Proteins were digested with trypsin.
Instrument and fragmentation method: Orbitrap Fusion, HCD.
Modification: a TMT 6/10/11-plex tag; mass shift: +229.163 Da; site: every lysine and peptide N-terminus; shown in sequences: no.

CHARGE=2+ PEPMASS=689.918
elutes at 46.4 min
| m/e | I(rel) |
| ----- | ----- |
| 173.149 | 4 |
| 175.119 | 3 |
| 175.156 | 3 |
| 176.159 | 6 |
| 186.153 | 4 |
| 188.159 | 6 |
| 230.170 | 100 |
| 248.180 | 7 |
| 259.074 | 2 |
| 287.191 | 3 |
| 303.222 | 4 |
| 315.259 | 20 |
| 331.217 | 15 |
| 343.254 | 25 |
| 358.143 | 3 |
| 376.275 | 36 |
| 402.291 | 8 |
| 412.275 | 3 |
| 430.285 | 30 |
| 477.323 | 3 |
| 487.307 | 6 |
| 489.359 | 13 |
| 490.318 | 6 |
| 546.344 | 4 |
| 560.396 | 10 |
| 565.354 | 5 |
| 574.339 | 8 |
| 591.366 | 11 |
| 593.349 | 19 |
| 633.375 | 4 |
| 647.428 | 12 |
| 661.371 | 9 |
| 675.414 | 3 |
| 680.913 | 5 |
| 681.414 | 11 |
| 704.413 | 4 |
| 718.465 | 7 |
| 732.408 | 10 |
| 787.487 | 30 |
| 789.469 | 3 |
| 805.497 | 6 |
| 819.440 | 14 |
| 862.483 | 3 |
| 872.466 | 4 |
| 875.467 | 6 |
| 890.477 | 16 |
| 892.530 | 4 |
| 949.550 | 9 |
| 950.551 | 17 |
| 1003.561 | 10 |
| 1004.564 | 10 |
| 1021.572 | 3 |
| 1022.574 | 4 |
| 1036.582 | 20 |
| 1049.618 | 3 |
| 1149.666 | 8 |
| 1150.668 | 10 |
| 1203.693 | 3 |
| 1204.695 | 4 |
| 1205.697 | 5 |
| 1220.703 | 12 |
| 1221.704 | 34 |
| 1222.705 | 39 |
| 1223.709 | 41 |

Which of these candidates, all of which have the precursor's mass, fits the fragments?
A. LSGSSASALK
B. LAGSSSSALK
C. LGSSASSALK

The answer is A.

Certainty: confident, 99%
Matched peaks:
- 230.170: whole tag
- 315.259: a1
- 343.254: b1
- 376.275: y1
- 402.291: a2
- 412.275: b2-H2O
- 430.285: b2
- 487.307: b3
- 489.359: y2
- 546.344: a4
- 560.396: y3
- 574.339: b4
- 633.375: a5
- 647.428: y4
- 661.371: b5
- 680.913: parent-H2O^2
- 704.413: a6
- 718.465: y5
- 732.408: b6
- 787.487: y6-H2O
- 805.497: y6
- 819.440: b7
- 862.483: a8
- 872.466: b8-H2O
- 890.477: b8
- 892.530: y7
- 949.550: y8
- 1003.561: b9
- 1004.564: b9 13C
- 1036.582: y9